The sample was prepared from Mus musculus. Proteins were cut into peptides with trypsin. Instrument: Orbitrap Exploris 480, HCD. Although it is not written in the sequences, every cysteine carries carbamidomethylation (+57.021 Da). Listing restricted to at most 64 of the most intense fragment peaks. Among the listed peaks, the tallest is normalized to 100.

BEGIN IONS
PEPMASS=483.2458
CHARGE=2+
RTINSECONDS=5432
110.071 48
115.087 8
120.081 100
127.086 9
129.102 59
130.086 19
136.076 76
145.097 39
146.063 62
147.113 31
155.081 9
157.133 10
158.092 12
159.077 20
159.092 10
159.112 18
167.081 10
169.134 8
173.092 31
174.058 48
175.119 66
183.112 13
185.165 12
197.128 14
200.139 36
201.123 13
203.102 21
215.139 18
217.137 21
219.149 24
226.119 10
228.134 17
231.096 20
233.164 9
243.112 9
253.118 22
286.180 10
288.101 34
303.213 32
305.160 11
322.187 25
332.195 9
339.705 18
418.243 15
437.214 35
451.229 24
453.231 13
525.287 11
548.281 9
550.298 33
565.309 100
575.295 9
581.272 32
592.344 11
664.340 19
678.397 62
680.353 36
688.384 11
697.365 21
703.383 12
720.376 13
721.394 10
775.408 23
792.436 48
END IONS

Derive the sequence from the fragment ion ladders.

The 2+ precursor at m/z 483.2458 corresponds to a neutral mass of 964.477 Da.

y ions, from the C-terminus, starting at water plus a proton (19.018):
y1 147.113: +128.095 = K
y2 303.213: +156.100 = R
y3 418.243: +115.030 = D
y4 565.309: +147.066 = F
y5 678.397: +113.088 = L/I
y6 792.436: +114.039 = N
Final y -> MH+: 173.05 = M with the terminal +42.01

b ladder from the N-terminus, baseline proton = 1.007:
b1 174.058: +173.051 = M with the terminal +42.01
b2 288.101: +114.043 = N

For the matched peptide, [Acetyl]-MNIFDRK, the calculated mass is 964.480 Da. These steps cannot tell L from I.

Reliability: very high, 99%
Ions assigned:
120.081  imm F
129.102  y1-H2O+
130.086  y1-NH3+
146.063  a1+
147.113  y1+
174.058  b1+
288.101  b2+
303.213  y2+
418.243  y3+
548.281  y4-NH3+
565.309  y4+
678.397  y5+
775.408  y6-NH3+
792.436  y6+